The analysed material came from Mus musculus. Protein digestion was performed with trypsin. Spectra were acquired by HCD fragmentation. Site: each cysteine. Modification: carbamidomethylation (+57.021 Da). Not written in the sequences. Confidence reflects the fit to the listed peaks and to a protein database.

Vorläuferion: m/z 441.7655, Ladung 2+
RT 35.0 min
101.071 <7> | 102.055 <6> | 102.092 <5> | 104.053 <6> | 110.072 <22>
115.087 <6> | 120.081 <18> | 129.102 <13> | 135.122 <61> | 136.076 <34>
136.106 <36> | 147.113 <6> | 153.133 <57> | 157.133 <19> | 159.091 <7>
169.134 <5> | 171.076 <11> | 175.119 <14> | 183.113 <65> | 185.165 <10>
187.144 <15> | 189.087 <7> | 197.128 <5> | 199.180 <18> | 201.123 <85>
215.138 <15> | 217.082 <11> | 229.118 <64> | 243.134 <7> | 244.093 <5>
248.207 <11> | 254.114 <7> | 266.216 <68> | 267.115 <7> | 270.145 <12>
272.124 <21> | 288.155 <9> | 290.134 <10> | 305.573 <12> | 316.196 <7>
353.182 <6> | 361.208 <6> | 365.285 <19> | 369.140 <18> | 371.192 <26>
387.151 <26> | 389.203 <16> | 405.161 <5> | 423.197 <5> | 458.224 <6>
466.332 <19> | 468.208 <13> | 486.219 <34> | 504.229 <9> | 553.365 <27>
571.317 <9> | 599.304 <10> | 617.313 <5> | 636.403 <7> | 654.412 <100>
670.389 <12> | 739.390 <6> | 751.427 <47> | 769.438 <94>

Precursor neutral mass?
881.516 Da, obtained as 2 × (m/z − 1.00728).

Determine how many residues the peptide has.
Number of residues: 8.

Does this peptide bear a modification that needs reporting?
Yes. Modification entry: a heavy SILAC label on K8.

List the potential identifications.
LDTSTVLK[+6.0201] - 99%

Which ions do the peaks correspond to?
153.133 y1
266.216 y2
365.285 y3
466.332 y4
553.365 y5
654.412 y6
769.438 y7
229.118 b2
617.313 b6
135.122 y1-H2O
136.106 y1-NH3
248.207 y2-H2O
636.403 y6-H2O
751.427 y7-H2O
599.304 b6-H2O
201.123 a2
171.076 internal-TS-H2O
189.087 internal-TS
217.082 internal-DT
270.145 internal-STV-H2O
272.124 internal-TST-H2O
288.155 internal-STV
290.134 internal-TST
389.203 internal-TSTV
405.161 internal-DTST